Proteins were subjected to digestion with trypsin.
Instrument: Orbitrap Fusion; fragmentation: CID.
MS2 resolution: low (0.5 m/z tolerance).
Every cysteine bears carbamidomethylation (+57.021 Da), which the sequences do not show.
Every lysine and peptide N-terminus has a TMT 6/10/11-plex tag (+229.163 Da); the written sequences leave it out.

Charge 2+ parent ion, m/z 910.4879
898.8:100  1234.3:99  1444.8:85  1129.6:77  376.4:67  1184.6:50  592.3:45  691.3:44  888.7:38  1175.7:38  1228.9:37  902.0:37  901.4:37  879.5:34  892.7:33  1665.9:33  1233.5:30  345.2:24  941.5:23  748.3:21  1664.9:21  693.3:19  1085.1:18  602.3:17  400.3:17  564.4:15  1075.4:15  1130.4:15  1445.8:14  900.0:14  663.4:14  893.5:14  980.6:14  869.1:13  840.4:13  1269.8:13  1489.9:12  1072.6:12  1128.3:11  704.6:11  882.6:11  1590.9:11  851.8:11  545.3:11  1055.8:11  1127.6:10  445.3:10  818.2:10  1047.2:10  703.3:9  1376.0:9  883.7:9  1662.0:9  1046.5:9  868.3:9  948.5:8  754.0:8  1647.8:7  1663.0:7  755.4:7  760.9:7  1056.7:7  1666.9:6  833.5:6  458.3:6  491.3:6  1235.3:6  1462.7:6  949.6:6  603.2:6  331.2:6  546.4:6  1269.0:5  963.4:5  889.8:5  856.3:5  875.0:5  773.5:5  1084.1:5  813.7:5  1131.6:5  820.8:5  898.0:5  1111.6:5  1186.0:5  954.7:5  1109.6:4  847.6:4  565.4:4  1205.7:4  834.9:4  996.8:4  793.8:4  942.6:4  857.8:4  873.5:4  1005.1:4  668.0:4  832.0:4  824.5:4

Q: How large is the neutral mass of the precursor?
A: The expression (m/z − 1.00728) × 2 evaluates to 1818.961 Da.

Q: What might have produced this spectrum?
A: TNFVGMTFTTDK, probability 99%

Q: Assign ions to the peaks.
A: y1 at 376.4; y2 at 491.3; y4 at 693.3; y5 at 840.4; y6 at 941.5; y7 at 1072.6; y8 at 1129.6; y9 at 1228.9; y10 at 1376.0; y11 at 1489.9; b1 at 331.2; b2 at 445.3; b4 at 691.3; b5 at 748.3; b6 at 879.5; b7 at 980.6; b8 at 1127.6; b11 at 1444.8; y8-H2O at 1111.6; b7-NH3 at 963.4; b8-H2O at 1109.6; a3 at 564.4; a4 at 663.4; y3 or b3 at 592.3; parent-H2O++ at 901.4; y6 iso1 at 942.6; y8 iso1 at 1130.4; b11 iso1 at 1445.8

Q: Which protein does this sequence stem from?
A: Small ribosomal subunit protein eS1 (PAPYR_7899, A0ABQ9YMN6), residues 99 to 110.